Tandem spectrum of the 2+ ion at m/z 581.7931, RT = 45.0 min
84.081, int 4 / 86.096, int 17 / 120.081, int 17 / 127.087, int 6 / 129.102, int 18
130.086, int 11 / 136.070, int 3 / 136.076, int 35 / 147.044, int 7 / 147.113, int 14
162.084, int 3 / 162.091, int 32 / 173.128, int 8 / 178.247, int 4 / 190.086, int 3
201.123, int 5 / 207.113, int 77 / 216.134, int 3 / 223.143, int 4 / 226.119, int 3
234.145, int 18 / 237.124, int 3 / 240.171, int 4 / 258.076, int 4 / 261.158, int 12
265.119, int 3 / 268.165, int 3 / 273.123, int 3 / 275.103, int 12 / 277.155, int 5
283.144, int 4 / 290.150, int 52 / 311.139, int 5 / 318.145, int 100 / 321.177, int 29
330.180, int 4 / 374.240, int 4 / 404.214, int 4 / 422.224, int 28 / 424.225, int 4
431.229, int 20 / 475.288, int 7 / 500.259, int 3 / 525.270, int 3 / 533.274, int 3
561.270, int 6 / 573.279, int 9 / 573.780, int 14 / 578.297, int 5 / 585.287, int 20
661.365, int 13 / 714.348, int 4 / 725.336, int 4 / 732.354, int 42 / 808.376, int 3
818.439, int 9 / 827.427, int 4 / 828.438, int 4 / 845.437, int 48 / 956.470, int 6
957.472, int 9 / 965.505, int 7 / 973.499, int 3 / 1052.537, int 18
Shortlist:
  [+26.0157]-YQIFYTSSK, probability 0.90
Mods: an acetaldehyde adduct on the N-terminus; Theoretical neutral mass: 1161.5706 Da; Mass error: +0.9 ppm; Intensity explained: 70%; Backbone bonds with an ion: 8 of 8; Measured neutral mass: 1161.572 Da; Residues the ladder does not order: none
Peak labels: [(318.145, "b2"), (290.150, "a2"), (845.437, "y7"), (732.354, "y6"), (136.076, "Imm-Y"), (162.091, "a1"), (321.177, "y3"), (422.224, "y4"), (585.287, "y5"), (431.229, "b3"), (234.145, "y2"), (129.102, "y1-H2O"), (86.096, "Imm-L/I"), (120.081, "Imm-F"), (147.113, "y1"), (261.158, "int. IF"), (130.086, "y1-NH3"), (573.279, "precursor-NH3²⁺"), (561.270, "b4-NH3"), (956.470, "y8-NH3"), (311.139, "int. FY"), (578.297, "b4"), (283.144, "int. FY-CO"), (84.081, "Imm-K-NH3"), (404.214, "y4-H2O"), (828.438, "y7-H2O M+1"), (424.225, "int. IFY"), (827.427, "y7-H2O"), (714.348, "y6-H2O"), (216.134, "y2-H2O"), (525.270, "int. IFYT"), (265.119, "int. YT"), (190.086, "b1"), (237.124, "int. YT-CO"), (973.499, "y8")]

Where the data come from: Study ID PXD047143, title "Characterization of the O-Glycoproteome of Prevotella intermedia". The analysed material came from Prevotella intermedia ATCC 25611 = DSM 20706. Sample details: strain: ATCC 25611. Protease: trypsin. The experiment used Orbitrap Fusion Lumos as its mass spectrometer.